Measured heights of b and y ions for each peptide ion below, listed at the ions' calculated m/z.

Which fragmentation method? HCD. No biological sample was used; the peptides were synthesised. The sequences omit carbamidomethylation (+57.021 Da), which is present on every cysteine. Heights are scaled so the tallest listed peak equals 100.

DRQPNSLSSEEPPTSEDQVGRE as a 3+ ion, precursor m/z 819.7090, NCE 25
361.183,5 <y3>
400.194,2 <b3>
449.723,2 <b8^2+>
460.251,2 <y4>
557.760,2 <b10^2+>
559.260,3 <y10^2+>
588.310,2 <y5>
607.786,100 <y11^2+>
611.290,2 <b5>
622.281,5 <b11^2+>
670.807,2 <b12^2+>
672.307,1 <y12^2+>
703.337,2 <y6>
811.406,9 <b7>
813.374,2 <b15^2+>
832.380,2 <y7>
898.438,5 <b8>
919.412,4 <y8>
985.470,2 <b9>
1020.459,1 <y9>
1114.512,4 <b10>
1117.512,7 <y10>
1214.565,13 <y11>
1243.555,18 <b11>
1343.607,1 <y12>

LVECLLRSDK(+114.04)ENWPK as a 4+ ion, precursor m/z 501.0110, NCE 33
147.113,54 <y1>
213.160,31 <b2>
244.166,100 <y2>
430.245,18 <y3>
544.288,22 <y4>
637.318,48 <y9^2+>
673.330,30 <y5>
693.860,67 <y10^2+>
750.402,79 <y11^2+>
830.417,64 <y12^2+>
894.939,35 <y13^2+>
915.468,12 <y6>
1030.495,7 <y7>

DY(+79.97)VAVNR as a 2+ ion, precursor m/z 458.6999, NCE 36
175.119,24 <y1>
289.162,23 <y2>
359.064,64 <b2>
388.230,31 <y3>
458.132,9 <b3>
459.267,100 <y4>
529.169,1 <b4>
558.336,63 <y5>
801.365,3 <y6>

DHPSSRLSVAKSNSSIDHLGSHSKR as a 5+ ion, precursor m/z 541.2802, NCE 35
127.050,2 <b2^2+>
175.119,52 <y1>
253.093,100 <b2>
262.152,4 <y7^3+>
264.156,4 <y4^2+>
303.214,2 <y2>
307.672,2 <y5^2+>
336.183,6 <y6^2+>
390.246,8 <y3>
392.725,10 <y7^2+>
441.897,1 <y12^3+>
461.254,20 <y8^2+>
490.251,3 <b9^2+>
518.768,7 <y9^2+>
525.770,4 <b10^2+>
527.305,7 <y4>
551.620,3 <y15^3+>
556.288,8 <b16^3+>
575.310,6 <y10^2+>
594.631,5 <b17^3+>
608.322,3 <y17^3+>
614.337,12 <y5>
618.826,9 <y11^2+>
633.333,7 <b12^2+>
637.333,3 <y18^3+>
662.342,9 <y12^2+>
671.358,35 <y6>
719.363,4 <y13^2+>
762.879,8 <y14^2+>
784.442,7 <y7>
817.433,3 <y23^3+>
826.927,3 <y15^2+>
833.929,5 <b16^2+>
921.501,3 <y8>

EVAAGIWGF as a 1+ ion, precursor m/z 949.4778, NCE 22
300.155,2 <b3>
371.193,5 <b4>
409.187,23 <y3>
428.214,28 <b5>
522.271,8 <y4>
541.298,100 <b6>
579.293,9 <y5>
650.330,22 <y6>
721.367,26 <y7>
727.377,73 <b7>
784.399,30 <b8>

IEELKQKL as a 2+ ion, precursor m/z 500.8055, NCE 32
132.102,34 <y1>
243.134,100 <b2>
260.197,24 <y2>
372.177,41 <b3>
379.742,9 <y6^2+>
388.255,20 <y3>
435.258,62 <b7^2+>
444.263,90 <y7^2+>
516.350,46 <y4>
629.434,36 <y5>
758.477,98 <y6>
869.509,25 <b7>
887.520,87 <y7>

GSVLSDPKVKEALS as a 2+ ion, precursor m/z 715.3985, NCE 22
357.213,25 <b4>
606.335,25 <b12^2+>
662.877,100 <b13^2+>
871.525,50 <y8>